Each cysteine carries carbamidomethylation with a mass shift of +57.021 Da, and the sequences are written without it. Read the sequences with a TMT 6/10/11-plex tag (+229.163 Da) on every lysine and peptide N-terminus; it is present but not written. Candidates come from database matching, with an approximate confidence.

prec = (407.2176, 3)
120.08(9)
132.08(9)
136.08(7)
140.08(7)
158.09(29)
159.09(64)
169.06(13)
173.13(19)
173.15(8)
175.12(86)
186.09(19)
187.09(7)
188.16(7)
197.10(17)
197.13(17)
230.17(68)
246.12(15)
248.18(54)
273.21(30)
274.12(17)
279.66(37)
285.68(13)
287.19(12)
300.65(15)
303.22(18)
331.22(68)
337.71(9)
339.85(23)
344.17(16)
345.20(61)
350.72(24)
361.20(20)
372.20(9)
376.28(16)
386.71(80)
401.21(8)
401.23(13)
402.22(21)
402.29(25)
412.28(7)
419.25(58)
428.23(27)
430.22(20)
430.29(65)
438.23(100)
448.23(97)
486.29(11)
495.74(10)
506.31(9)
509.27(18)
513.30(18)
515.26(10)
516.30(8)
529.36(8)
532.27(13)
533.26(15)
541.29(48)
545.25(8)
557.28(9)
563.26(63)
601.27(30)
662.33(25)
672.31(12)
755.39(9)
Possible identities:
  DGRVDSWR (high)
Elemental formula: C49[13C]4H83N16[15N]O16; Monoisotopic mass: 1218.6308 Da; Precursor error: +0.1 ppm; Share of listed intensity explained: 54%; Protein: DnaJ homolog subfamily C member 8 (DNAJC8, O75937); Position in protein: 217-224; Organism: Homo sapiens
Peak annotations: 175.12 (y1), 361.20 (y2), 448.23 (y3), 563.26 (y4), 662.33 (y5), 438.23 (y7^2), 345.20 (b1), 402.22 (b2), 279.66 (b3^2), 386.71 (b5^2), 430.22 (b6^2), 158.09 (y1-NH3), 344.17 (y2-NH3), 545.25 (y4-H2O), 401.21 (y6-NH3^2), 541.29 (b3-NH3), 755.39 (b5-NH3), 246.12 (internal-SW-CO), 274.12 (internal-SW), 428.23 (internal-GRVD), 159.09 (immonium W), 230.17 (intact tag)

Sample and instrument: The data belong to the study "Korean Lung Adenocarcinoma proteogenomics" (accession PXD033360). Sample organism: Homo sapiens. Conditions of this sample: material: lung tissue; clinical group: never-smoker lung adenocarcinoma without EGFR or ALK alteration; extract: tryptic peptides, high-pH reversed-phase fraction, global proteome; fraction: 24. Protein cleavage by trypsin. Note that the data were acquired on Q Exactive with HCD fragmentation.